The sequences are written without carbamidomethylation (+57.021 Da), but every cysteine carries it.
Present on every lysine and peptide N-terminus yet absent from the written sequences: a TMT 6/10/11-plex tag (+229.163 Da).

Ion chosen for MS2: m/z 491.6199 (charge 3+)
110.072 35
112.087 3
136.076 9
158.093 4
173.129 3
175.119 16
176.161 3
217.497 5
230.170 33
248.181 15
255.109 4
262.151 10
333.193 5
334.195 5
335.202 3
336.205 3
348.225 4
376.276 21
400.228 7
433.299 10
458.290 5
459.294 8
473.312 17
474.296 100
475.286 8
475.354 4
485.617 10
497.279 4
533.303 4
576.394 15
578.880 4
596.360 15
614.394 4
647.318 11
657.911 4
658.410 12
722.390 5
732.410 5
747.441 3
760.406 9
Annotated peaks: y1 +K at 376.28, y3 +TV at 576.39, b4 at 647.32, b5 +L at 760.41, y4-H2O++ at 348.23, a5 at 732.41, p-H2O+++ at 485.62, imm. H at 110.07, whole tag at 230.17
First choice: DTSNLHTVK - 98%
Modifications: only the fixed ones | Formula: C58[13C]8H111N15[15N]2O20 | Precursor error: -1.5 ppm | Intensity explained: 32% | Measured neutral mass: 1471.838 Da | Order not shown by the fragments: D1-N4, T7-V8

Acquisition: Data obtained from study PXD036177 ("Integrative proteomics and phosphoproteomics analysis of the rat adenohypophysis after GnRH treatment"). Species: Rattus norvegicus. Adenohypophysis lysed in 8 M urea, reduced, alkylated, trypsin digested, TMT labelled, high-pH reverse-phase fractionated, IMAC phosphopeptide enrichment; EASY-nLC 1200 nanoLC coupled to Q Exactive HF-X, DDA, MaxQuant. Sample conditions: material: adenohypophysis; multiplexed conditions: negative control and GnRH (gonadorelin) treated. The protein sample was treated with trypsin for digestion. For these spectra the fragmentation method was HCD.